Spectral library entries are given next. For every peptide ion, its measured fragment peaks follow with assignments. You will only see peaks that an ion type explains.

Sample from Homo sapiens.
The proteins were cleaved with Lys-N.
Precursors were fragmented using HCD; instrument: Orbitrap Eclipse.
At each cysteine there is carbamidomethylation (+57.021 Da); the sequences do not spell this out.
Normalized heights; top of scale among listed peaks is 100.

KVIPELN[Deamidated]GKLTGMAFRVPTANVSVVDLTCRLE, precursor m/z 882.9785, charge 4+
187.108	8	int VS
227.102	12	int PE
228.170	10	b2
313.259	10	a3
323.244	16	b3-H2O
340.186	9	int IPE
341.254	54	b3
455.213	12	int PELN[Deamidated]
577.274	19	y4
640.328	10	int PELN[Deamidated]GK
678.321	45	y5
747.079	25	b21+++
780.102	12	b22+++
780.435	19	b22+++ 13C
791.407	48	y6
795.460	16	b7
809.118	14	b23+++
809.445	23	b23+++ 13C
906.433	100	y7
950.495	19	y26+++
987.501	8	y8-H2O
1005.502	89	y8
1063.562	67	y29+++
1074.073	9	y19++
1101.248	10	y30+++
1104.569	28	y9
1120.120	37	b21++
1168.096	21	y21++
1191.603	48	y10
1204.155	19	b23-H2O++
1204.659	31	b23-NH3++
1213.168	13	b23++
1213.664	21	b23++ 13C
1218.622	26	y22++
1262.700	11	b24++
1275.162	15	y23++
1367.733	11	y25++
1425.240	10	y26++
Certainty: 98%